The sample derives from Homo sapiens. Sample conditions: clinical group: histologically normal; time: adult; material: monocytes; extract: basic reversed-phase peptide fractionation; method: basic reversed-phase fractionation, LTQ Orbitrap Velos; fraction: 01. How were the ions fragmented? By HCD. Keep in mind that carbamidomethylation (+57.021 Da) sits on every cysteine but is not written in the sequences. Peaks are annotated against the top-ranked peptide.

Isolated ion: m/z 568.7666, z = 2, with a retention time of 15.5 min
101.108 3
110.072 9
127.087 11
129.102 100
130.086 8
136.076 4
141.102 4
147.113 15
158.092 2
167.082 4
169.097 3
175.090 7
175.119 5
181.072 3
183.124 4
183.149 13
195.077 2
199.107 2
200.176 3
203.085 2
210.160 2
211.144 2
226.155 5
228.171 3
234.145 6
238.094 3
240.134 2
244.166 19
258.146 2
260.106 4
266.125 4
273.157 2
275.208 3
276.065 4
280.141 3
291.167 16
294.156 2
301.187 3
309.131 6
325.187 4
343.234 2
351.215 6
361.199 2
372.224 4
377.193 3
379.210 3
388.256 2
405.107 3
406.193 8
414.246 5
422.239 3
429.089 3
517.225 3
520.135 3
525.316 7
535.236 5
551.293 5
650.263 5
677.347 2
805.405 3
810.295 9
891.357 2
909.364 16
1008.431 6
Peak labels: {"y1 +K": 147.113, "y2 +S": 234.145, "y3 +G": 291.167, "y4 +N[Deamidated]": 406.193, "y5 +E": 535.236, "y6 +D": 650.263, "y7 +C": 810.295, "y8 +V": 909.364, "y9 +V": 1008.431, "b2 +KV": 228.171, "y1-H2O": 129.102, "y1-NH3": 130.086, "y3-H2O": 273.157, "y5-H2O": 517.225, "y8-H2O": 891.357, "b2-H2O": 210.160, "b2-NH3": 211.144, "a1": 101.108, "a2": 200.176, "int CDE": 405.107, "int CDEN[Deamidated]": 520.135}
Potential peptides:
1. KVVCDEN[Deamidated]GSK: 0.99
Modifications: deamidation on N7 | Elemental formula: C45H77N13O19S | Precursor mass error: +0.6 ppm | Share of listed intensity explained: 55% | Bond coverage: 9 of 9 | Neutral mass: 1135.519 Da | Residues the ladder does not order: none